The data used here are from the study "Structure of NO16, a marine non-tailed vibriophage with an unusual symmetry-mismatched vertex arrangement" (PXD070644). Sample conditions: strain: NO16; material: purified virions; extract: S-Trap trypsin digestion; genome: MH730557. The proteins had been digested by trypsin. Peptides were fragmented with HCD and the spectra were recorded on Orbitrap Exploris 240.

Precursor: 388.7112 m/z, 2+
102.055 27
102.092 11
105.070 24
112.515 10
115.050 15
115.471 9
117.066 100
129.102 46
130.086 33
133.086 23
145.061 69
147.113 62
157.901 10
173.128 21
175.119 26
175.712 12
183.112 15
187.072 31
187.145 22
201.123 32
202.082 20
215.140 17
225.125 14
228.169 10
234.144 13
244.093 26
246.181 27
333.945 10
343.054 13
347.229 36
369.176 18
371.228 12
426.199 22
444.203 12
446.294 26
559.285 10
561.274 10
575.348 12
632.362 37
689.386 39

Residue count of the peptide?
Residues: 8.

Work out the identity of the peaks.
y1 = 147.113; y2 = 246.181; y3 = 347.229; y4 = 446.294; y6 = 632.362; y7 = 689.386; b2 = 145.061; b3 = 202.082; y1-H2O = 129.102; y1-NH3 = 130.086; y2-H2O = 228.169; y4-NH3^2 = 215.140; a2 = 117.066; internal GG = 115.050; internal VT-CO = 173.128; internal VT-H2O = 183.112; internal GE = 187.072; internal VT = 201.123; internal GGE = 244.093; imm E = 102.055

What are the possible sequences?
1) SGGEVTVK, probability 0.99

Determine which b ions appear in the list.
b2 and b3.

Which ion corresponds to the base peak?
The ion observed at m/z 117.066 is a2. It represents the first 2 residues (SG), charge 1+, minus CO.